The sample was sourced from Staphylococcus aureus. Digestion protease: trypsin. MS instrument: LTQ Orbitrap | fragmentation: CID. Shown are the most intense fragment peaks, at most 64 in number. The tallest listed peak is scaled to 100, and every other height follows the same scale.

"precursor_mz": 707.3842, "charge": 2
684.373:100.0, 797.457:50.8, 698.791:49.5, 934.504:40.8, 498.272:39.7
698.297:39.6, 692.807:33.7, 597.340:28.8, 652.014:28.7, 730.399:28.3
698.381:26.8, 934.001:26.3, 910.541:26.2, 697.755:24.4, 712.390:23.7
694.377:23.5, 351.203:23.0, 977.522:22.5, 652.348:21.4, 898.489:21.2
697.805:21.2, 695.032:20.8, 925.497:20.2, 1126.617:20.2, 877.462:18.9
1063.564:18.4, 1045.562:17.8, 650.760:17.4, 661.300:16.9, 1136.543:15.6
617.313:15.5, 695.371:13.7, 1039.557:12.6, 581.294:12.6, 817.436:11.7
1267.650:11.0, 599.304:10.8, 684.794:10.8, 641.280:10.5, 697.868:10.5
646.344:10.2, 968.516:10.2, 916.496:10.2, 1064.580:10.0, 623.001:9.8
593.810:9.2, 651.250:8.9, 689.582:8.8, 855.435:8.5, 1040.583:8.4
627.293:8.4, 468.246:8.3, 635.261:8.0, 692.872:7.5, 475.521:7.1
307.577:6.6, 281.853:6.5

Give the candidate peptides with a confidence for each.
1) STVSELLSVFGFK, 99%

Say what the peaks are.
y3 351.20
y4 498.27
y5 597.34
b6-H2O 599.30
b6 617.31
y6 684.37
prec-H2O++ 698.38
b7-H2O 712.39
b7 730.40
y7 797.46
b8 817.44
b9-H2O 898.49
y8 910.54
b9 916.50
b10-H2O 1045.56
b10 1063.56
y10 1126.62
b12 1267.65

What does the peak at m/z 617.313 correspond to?
m/z: 617.313 | Ion: b6 | Description: the first 6 residues (STVSEL), charge 1+

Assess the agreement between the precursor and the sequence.
Referenced to the computed m/z of 707.3848, the error is -0.9 ppm.

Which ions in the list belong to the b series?
b6, b7, b8, b9, b10 and b12.